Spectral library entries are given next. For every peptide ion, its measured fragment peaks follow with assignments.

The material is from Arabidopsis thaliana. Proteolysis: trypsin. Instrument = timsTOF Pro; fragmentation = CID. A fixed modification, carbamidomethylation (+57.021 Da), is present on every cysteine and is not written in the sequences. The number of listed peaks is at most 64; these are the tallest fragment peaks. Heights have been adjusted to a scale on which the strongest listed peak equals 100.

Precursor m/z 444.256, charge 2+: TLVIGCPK
215.1271 = 18; 252.1704 = 4; 288.2084 = 21; 307.1492 = 11; 340.1572 = 25; 343.1499 = 4
343.1970 = 10; 348.2430 = 15; 358.1809 = 34; 369.2288 = 38; 387.1744 = 19 y3-NH3+; 395.9274 = 4
401.3268 = 37; 402.2185 = 21; 402.2345 = 20; 404.2031 = 10 y3+; 409.2339 = 11; 410.2295 = 24
411.1809 = 15; 430.2716 = 13; 431.2280 = 18; 435.7005 = 30; 436.2280 = 20; 457.2907 = 4
461.2134 = 39 y4+; 461.2301 = 33; 484.3104 = 32 b5+; 487.2906 = 25; 501.2365 = 4; 504.7538 = 4
508.2296 = 21; 508.2582 = 9; 517.2964 = 4; 531.3472 = 22; 532.3293 = 18; 546.2880 = 19
553.1688 = 9; 564.3047 = 14; 573.3047 = 18; 574.3045 = 69 y5+; 574.3323 = 39; 587.3406 = 15
593.3399 = 18; 617.3893 = 4; 632.4110 = 14; 639.3346 = 27; 644.3785 = 5; 644.4229 = 21
645.3882 = 34; 648.4870 = 5; 672.3364 = 9; 673.3421 = 23; 673.3766 = 100 y6+; 673.4575 = 16
676.4214 = 14; 692.4668 = 25; 711.6431 = 23; 728.3358 = 26; 728.3600 = 9; 744.4211 = 9
758.4153 = 12; 773.4145 = 22; 773.5073 = 4; 868.4782 = 17
Match probability: 95%

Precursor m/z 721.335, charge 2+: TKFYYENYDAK
283.1595 = 9; 322.2194 = 6; 342.1999 = 6; 377.2257 = 28 b3+; 378.2238 = 19; 387.2119 = 7
391.1678 = 7; 415.2279 = 7; 415.2441 = 9; 441.2568 = 9; 449.2026 = 7; 451.7049 = 11 y7++
484.2299 = 8; 496.2474 = 8 y4+; 504.2791 = 7; 514.2976 = 6; 515.2854 = 9; 527.3224 = 12
532.1790 = 7; 540.2879 = 9 b4+; 560.8337 = 8; 570.8345 = 9; 591.3406 = 11; 604.2850 = 10
606.8109 = 7; 610.2916 = 10 y5+; 610.3109 = 9; 620.3143 = 7; 634.8468 = 10; 641.3771 = 7
645.8314 = 9; 659.3599 = 8; 670.8185 = 16 y10++; 675.3716 = 13; 677.3350 = 7; 678.8535 = 9
685.2563 = 6; 704.3665 = 8; 709.3856 = 7; 713.3947 = 9; 725.4256 = 6; 733.3015 = 7
739.3369 = 11 y6+; 759.3214 = 7; 782.3929 = 6; 796.4420 = 8; 833.3473 = 8; 861.4360 = 8
873.5004 = 9; 880.4172 = 7; 884.4481 = 6; 898.5858 = 7; 902.4025 = 41 y7+; 960.5322 = 9
965.5864 = 8; 995.3857 = 14; 999.5428 = 9; 1065.4862 = 11; 1066.4791 = 12; 1067.5266 = 13
1147.4932 = 6; 1194.5012 = 7; 1212.5510 = 41; 1441.7018 = 100
Match probability: 99%